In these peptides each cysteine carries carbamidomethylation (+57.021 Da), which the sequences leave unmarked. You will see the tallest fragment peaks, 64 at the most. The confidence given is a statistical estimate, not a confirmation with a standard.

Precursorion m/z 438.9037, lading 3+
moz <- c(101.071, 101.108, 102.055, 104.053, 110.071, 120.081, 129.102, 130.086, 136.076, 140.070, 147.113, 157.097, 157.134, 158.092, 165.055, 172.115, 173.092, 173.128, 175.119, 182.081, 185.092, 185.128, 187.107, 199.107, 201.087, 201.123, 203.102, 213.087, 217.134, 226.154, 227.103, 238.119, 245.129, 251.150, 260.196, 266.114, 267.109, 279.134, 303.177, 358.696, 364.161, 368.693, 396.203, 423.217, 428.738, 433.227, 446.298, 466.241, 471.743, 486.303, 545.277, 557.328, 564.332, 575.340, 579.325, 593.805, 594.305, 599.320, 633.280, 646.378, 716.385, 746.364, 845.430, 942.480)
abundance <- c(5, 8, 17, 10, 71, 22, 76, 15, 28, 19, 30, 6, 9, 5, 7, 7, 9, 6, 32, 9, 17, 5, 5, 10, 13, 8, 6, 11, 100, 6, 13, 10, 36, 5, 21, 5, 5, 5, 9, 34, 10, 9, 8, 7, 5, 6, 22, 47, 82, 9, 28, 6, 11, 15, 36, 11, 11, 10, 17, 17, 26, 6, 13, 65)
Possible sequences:
1. KPFPEHLYQR (confident, 99%)
Modifications: none
Share of listed intensity explained: 65%
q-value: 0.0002
Species: Mus musculus
Residues the ladder does not order: none
Peak assignments:
mz,ion
101.071,Imm-Q
101.108,a1
102.055,Imm-E
110.071,Imm-H
120.081,Imm-F
136.076,Imm-Y
158.092,y1-NH3
175.119,y1
199.107,internal-PE-CO
217.134,internal-PF-CO
226.154,b2
227.103,internal-PE
245.129,internal-PF
251.150,internal-HL
267.109,internal-EH
303.177,y2
358.696,y5 2+
364.161,internal-PEH
368.693,b6 2+
396.203,y9 3+
423.217,y6 2+
433.227,precursor-NH3 3+
466.241,y3
471.743,y7 2+
545.277,y8 2+
579.325,y4
593.805,y9 2+
594.305,y9 2+ isotope
599.320,b5
716.385,y5
845.430,y6
942.480,y7

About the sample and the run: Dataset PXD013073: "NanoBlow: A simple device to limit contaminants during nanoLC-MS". The sample was sourced from Mus musculus. Conditions of this sample: material: brain tryptic digest; dose: 500 ng peptide injected. Protein cleavage by trypsin. Tandem mass spectra were obtained on Q Exactive by means of HCD fragmentation.